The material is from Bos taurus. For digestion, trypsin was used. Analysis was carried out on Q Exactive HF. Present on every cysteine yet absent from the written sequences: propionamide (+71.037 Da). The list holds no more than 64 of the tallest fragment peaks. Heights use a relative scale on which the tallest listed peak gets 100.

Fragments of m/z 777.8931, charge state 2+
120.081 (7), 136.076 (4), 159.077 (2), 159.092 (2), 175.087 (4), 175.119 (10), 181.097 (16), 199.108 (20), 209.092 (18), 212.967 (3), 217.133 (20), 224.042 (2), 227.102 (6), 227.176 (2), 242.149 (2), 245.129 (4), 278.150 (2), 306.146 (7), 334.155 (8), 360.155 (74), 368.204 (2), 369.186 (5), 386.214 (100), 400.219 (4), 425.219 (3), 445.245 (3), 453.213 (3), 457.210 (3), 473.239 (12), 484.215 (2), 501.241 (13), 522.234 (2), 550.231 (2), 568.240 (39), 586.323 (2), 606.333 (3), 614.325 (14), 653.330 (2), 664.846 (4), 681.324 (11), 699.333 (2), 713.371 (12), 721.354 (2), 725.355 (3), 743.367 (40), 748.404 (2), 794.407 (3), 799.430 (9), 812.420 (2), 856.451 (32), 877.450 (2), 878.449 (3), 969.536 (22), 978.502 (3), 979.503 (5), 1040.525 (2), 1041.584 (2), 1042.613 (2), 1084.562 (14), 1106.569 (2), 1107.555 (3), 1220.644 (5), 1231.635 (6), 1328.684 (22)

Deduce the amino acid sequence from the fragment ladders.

Precursor: m/z 777.8931; charge: 2+; neutral mass: 1553.772 Da.

Reading from the C-terminal end, the y series starts at water plus a proton (19.018):
y1 175.119: +156.101 = R
y3 386.214: +211.095 = maybe N + P; order not shown
y4 501.241: +115.027 = D
y5 614.325: +113.084 = L/I
y6 743.367: +129.042 = E
y7 856.451: +113.084 = L/I
y8 969.536: +113.085 = L/I
y9 1084.562: +115.026 = D
y10 1231.635: +147.073 = F
y11 1328.684: +97.049 = P
The gap from the last y ion to the whole peptide (MH+) is 226.09, which corresponds to maybe E + P; order not shown

Series: b; read from: N-terminus; start: a proton (1.007):
b2 227.102: +226.095 = maybe E + P; order not shown
b(n) 699.333: +472.231 = a gap (residues unknown)
b(n) 812.420: +113.087 = L/I

The steps fix [226.095 Da]PFDLLELD[211.095 Da]R, where a mass stands for residues that they leave open. Leu and Ile weigh the same, so both are written L.

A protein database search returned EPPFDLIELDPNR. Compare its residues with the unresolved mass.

Gap 226.095 -> EP (226.095)
Gap 211.095 -> PN (211.096)
Total: 1553.773 Da calculated, 1553.772 Da from the precursor.

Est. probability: 99%
Marked peaks:
  386.214 y3
  360.155 PFD internal
  743.367 y6
  568.240 b5-H2O
  856.451 y7
  1328.684 y11
  969.536 y8
  217.133 PF-CO internal
  199.108 a2
  209.092 b2-H2O
  1084.562 y9
  614.325 y5
  501.241 y4
  473.239 PFDL internal
  713.371 y12++
  681.324 b6-H2O
  175.119 y1
  306.146 b3-H2O
  120.081 imm. F
  1231.635 y10
  227.102 b2
  369.186 y3-NH3
  245.129 PF internal
  664.846 y11++
  794.407 b7-H2O
  457.210 PPFD internal
  453.213 b4-H2O
  725.355 y6-H2O
  368.204 y3-H2O
  586.323 PFDLI internal
  812.420 b7
  699.333 b6
  227.176 LI internal
  484.215 y4-NH3